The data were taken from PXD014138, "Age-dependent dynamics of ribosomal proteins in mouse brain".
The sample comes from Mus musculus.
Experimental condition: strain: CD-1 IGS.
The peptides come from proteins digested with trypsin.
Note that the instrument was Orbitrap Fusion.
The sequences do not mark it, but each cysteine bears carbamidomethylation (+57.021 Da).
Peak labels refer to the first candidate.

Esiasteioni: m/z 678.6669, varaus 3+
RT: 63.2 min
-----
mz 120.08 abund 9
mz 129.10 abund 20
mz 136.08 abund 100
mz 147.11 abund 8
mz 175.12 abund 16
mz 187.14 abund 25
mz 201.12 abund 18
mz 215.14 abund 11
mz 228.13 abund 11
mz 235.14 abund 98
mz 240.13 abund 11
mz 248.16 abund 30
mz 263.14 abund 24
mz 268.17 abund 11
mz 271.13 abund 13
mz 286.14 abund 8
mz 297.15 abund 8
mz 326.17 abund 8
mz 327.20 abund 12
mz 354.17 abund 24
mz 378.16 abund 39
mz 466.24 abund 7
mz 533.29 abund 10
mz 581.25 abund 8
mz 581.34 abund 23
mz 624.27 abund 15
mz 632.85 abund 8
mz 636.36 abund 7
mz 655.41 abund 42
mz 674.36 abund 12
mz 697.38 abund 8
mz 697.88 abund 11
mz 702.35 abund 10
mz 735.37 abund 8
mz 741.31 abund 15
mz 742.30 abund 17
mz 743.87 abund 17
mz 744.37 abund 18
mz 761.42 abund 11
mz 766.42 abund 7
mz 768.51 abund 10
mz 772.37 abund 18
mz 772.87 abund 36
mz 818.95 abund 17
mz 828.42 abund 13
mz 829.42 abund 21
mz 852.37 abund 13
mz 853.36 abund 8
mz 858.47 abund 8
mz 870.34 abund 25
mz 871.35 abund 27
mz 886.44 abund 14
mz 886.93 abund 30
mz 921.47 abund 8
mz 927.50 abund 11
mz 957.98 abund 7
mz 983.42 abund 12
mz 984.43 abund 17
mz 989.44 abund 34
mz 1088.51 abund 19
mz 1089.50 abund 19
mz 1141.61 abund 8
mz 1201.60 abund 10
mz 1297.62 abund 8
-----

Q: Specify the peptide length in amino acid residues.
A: A total of 18 residues.

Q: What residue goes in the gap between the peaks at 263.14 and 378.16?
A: The observed gap, 115.02, agrees with the residue mass of aspartate (D), 115.03.

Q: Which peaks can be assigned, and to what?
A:
147.11,y(1)
248.16,y(2)
624.27,y(5)
852.37,y(7)
989.44,y(8)
1088.51,y(9)
1201.60,y(10)
743.87,y(13)++
772.37,y(14)++
886.44,y(16)++
263.14,b(2)
378.16,b(3)
129.10,y(1)-H2O
235.14,a(2)
268.17,int. LGP
286.14,int. DLG
136.08,Y immonium
744.37,y(13)++ M+1
1089.50,y(9) M+1

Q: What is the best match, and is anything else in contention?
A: YVDLGPTSLVHEVTCDTK
Chance of being right: 99%

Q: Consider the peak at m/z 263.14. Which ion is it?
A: That's b(2) at m/z 263.14, in other words the first 2 residues (YV), charge 1+.